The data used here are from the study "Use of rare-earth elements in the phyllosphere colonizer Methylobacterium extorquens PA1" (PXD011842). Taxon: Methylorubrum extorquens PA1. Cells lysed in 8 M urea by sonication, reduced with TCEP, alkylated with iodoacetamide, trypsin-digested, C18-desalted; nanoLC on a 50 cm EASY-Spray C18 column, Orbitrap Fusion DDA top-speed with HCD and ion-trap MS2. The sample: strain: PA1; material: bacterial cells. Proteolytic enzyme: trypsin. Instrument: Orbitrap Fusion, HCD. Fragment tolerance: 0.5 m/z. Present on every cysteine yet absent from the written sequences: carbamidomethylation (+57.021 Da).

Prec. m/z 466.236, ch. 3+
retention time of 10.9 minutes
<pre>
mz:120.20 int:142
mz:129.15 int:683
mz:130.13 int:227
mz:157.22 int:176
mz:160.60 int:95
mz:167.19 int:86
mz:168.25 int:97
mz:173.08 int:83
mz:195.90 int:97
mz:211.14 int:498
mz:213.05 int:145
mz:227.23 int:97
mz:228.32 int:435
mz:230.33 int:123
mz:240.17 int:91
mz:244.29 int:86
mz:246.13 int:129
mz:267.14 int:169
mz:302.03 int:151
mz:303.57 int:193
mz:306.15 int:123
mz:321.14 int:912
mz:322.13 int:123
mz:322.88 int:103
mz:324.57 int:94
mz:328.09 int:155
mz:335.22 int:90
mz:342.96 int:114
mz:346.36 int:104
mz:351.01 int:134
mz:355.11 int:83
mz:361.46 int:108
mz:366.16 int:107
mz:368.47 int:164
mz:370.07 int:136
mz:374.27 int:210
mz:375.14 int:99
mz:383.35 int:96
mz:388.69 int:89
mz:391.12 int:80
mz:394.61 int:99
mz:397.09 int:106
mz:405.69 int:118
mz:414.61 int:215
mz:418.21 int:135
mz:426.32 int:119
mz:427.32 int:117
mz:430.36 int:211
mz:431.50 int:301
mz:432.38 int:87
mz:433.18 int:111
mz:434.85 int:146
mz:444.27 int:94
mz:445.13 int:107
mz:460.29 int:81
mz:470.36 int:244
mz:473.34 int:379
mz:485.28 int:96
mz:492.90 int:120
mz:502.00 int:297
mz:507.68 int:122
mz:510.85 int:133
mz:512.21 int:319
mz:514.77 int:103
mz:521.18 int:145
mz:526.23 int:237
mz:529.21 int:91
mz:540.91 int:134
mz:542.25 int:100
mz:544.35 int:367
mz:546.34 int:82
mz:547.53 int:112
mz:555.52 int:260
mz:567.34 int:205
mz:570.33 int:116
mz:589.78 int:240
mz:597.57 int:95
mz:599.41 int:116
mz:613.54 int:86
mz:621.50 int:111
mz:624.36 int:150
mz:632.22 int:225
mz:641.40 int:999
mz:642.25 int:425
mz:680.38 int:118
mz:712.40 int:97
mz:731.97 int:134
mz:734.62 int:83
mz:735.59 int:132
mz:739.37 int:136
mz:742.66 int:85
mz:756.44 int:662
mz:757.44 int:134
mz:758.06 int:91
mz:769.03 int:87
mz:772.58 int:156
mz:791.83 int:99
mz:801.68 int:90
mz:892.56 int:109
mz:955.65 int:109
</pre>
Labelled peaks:
b2-NH3 211.14
b2 or y2-H2O 228.32
y2 246.13
y6++ or b6++ 321.14
y3 374.27
y4 473.34
b10++ 512.21
b5 526.23
y5 544.35
y6 641.40
y6 isotope 642.25
y7 756.44
y7 isotope 757.44
Leading candidate: ARPSNDDPAVQAR
Estimated confidence: confident
Mods: none; Elemental formula: C56H93N21O21